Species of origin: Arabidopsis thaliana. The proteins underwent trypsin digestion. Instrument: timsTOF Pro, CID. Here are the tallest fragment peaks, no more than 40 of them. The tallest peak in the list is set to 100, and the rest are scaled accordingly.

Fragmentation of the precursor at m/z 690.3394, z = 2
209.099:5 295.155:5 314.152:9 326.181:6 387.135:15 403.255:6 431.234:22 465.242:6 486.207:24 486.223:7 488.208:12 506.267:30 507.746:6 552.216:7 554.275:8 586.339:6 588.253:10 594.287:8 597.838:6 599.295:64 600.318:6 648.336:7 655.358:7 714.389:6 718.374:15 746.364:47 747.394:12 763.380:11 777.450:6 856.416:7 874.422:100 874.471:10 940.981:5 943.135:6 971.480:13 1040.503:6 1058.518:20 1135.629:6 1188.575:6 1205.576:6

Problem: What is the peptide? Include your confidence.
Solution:
1. C[Carbamidomethyl]PEVLFQPSFVG (98%)

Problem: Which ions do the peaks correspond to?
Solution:
387.135: b3
431.234: internal-PSFV
486.207: b4
506.267: y5
599.295: b5
714.389: internal-PEVLFQ
746.364: b6
763.380: y7-18
856.416: b7-18
874.422: b7
971.480: b8
1040.503: b9-18
1058.518: b9
1188.575: b10-17
1205.576: b10

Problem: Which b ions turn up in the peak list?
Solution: b3, b4, b5, b6, b7, b8, b9 and b10.

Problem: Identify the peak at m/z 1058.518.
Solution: At m/z 1058.518 the ion is b9, which denotes the first 9 residues (CPEVLFQPS), charge 1+.

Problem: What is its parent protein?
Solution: Actin-8 (ACT8, Q96293), residues 259 to 270; the same sequence is also encoded elsewhere (other genes: 4).